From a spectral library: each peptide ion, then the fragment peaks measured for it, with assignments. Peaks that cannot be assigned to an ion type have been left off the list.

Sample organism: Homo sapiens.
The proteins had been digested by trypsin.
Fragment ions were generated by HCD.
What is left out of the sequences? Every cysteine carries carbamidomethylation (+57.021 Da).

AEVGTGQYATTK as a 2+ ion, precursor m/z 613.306
• 102.055:13 <immonium E>
• 129.102:35 <y1-18>
• 130.086:16 <y1-17>
• 136.076:14 <immonium Y>
• 147.113:31 <y1>
• 157.097:10 <int. VG>
• 159.077:7 <int. GT>
• 173.092:42 <a2>
• 201.087:100 <b2>
• 201.123:6 <int. EV-28>
• 229.119:6 <int. EV>
• 240.135:9 <int. VGT-18>
• 248.160:6 <y2>
• 258.144:6 <int. VGT>
• 300.158:8 <b3>
• 349.208:11 <y3>
• 420.245:15 <y4>
• 435.222:7 <y8^2>
• 454.727:7 <y9-18^2>
• 504.260:20 <y10-18^2>
• 583.310:12 <y5>
• 604.300:12 <precursor-18^2>
• 768.387:31 <y7>
• 869.426:16 <y8>
• 908.439:17 <y9-18>
• 926.456:65 <y9>
• 1007.515:8 <y10-18>
• 1025.525:28 <y10>
Probability: 99%

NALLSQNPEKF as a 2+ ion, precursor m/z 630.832
• 101.071:6 <immonium Q>
• 102.055:6 <immonium E>
• 120.081:14 <immonium F>
• 157.133:7 <int. AL-28>
• 158.092:69 <a2>
• 166.086:6 <y1>
• 185.128:7 <int. AL>
• 186.087:69 <b2>
• 199.180:12 <int. LL-28>
• 201.123:12 <int. LS>
• 212.103:7 <int. NP>
• 216.097:7 <int. SQ>
• 227.102:14 <int. PE>
• 227.176:7 <int. LL>
• 271.176:16 <a3>
• 281.160:9 <b3-18>
• 282.144:16 <b3-17>
• 294.180:19 <y2>
• 299.171:100 <b3>
• 330.138:6 <int. SQN>
• 337.187:5 <int. PEK-18>
• 341.146:5 <int. NPE>
• 355.197:37 <int. PEK>
• 412.256:6 <b4>
• 443.222:6 <int. LSQN>
• 520.275:46 <y4>
• 634.319:15 <y5>
• 745.353:7 <y6-17>
• 762.375:10 <y6>
• 849.408:71 <y7>
• 944.475:5 <y8-18>
• 962.491:69 <y8>
• 1075.575:34 <y9>
Probability: 99%

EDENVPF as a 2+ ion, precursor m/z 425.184
• 102.055:14 <a1>
• 120.081:59 <immonium F>
• 166.086:14 <y1>
• 226.082:12 <int. EN-18>
• 227.066:16 <b2-18>
• 244.092:14 <int. EN>
• 245.075:7 <b2>
• 263.138:100 <y2>
• 356.108:8 <b3-18>
• 359.119:6 <int. DEN>
• 374.118:5 <b3>
• 470.151:12 <b4-18>
• 488.161:9 <b4>
• 559.234:3 <a5>
• 569.219:12 <b5-18>
• 587.232:6 <b5>
Probability: 95%

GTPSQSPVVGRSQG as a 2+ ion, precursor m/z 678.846
• 101.071:15 <immonium Q>
• 129.102:12 <int. VG-28>
• 131.081:13 <a2>
• 157.097:6 <int. VG>
• 159.076:8 <b2>
• 185.092:22 <int. PS>
• 187.072:6 <y2-17>
• 198.086:5 <int. SQ-18>
• 216.098:10 <int. SQ>
• 295.141:19 <int. PSQ-18>
• 303.130:4 <int. SQS>
• 313.150:23 <int. PSQ>
• 400.180:22 <int. PSQS>
• 400.227:6 <y8^2>
• 498.763:7 <y10-18^2>
• 504.252:35 <y5>
• 540.241:14 <b6-18>
• 590.805:16 <y12-18^2>
• 599.813:91 <y12^2>
• 603.316:17 <y6>
• 669.834:5 <precursor-18^2>
• 702.383:8 <y7>
• 799.440:100 <y8>
• 886.472:69 <y9>
• 997.499:6 <y10-17>
• 1014.518:14 <y10>
• 1101.575:20 <y11>
• 1198.598:16 <y12>
Probability: 99%